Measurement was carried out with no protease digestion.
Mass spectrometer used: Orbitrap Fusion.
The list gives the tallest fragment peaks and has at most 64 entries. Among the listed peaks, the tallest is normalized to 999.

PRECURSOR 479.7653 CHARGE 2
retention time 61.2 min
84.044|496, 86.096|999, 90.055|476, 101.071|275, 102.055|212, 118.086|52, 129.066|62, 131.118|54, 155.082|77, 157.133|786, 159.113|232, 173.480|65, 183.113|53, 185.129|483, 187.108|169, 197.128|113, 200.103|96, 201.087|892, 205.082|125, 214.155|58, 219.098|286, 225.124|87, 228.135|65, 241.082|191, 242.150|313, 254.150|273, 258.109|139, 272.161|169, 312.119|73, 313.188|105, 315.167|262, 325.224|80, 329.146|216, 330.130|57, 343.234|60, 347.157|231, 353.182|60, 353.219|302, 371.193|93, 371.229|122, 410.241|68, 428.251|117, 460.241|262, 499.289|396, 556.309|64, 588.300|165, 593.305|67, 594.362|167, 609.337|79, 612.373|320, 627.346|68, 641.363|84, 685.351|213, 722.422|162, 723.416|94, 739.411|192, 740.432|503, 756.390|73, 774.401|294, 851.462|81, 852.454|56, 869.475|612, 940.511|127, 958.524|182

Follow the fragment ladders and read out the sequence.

Precursor neutral mass is 957.516 Da (m/z 479.7653, charge state 2+).

y-ion ladder, read starting at the C-terminus, from H2O plus a proton (19.018):
y1 90.055: +71.037 = A
y2 219.098: +129.043 = E
y3 347.157: +128.059 = Q
y4 460.241: +113.084 = L/I
y5 588.300: +128.059 = Q
y7 774.401: +186.101 = a gap (could be S + V, in either order)
Remainder from the last y ion to MH+: 184.12 = a gap (could be A + L/I, in either order)

b series (read from the N-terminus; start 1.007, a proton):
b2 185.129: +184.122 = a gap (could be A + L/I, in either order)
b3 272.161: +87.032 = S
b4 371.229: +99.068 = V
b5 499.289: +128.060 = Q
b6 612.373: +113.084 = L/I
b7 740.432: +128.059 = Q
b8 869.475: +129.043 = E
Going from the last b ion to the whole peptide (MH+ minus water): 71.04 = A

Partial sequence: [gap 184.122]SVQLQEA. Leu and Ile weigh the same, so both are written L.

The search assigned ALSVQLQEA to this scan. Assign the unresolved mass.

184.122 Da is AL, whose residues add up to 184.121.
Total: 957.513 Da calculated, 957.516 Da from the precursor.

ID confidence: 99%
Peaks accounted for: 84.044 (imm(E-18)), 86.096 (imm(L/I)), 90.055 (y1), 101.071 (imm(Q)), 102.055 (imm(E)), 157.133 (a2), 159.113 (SV-28 internal), 185.129 (b2), 187.108 (SV internal), 201.087 (y2-18), 214.155 (QL-28 internal), 219.098 (y2), 228.135 (VQ internal), 242.150 (QL internal), 254.150 (b3-18), 258.109 (QE internal), 272.161 (b3), 315.167 (SVQ internal), 329.146 (y3-18), 330.130 (y3-17), 343.234 (a4), 347.157 (y3), 353.182 (LQE-18 internal), 353.219 (b4-18), 371.193 (LQE internal), 371.229 (b4), 428.251 (LSVQ internal), 460.241 (y4), 499.289 (b5), 588.300 (y5), 594.362 (b6-18), 612.373 (b6), 722.422 (b7-18), 740.432 (b7), 756.390 (y7-18), 774.401 (y7), 851.462 (b8-18), 852.454 (b8-17), 869.475 (b8), 958.524 (p)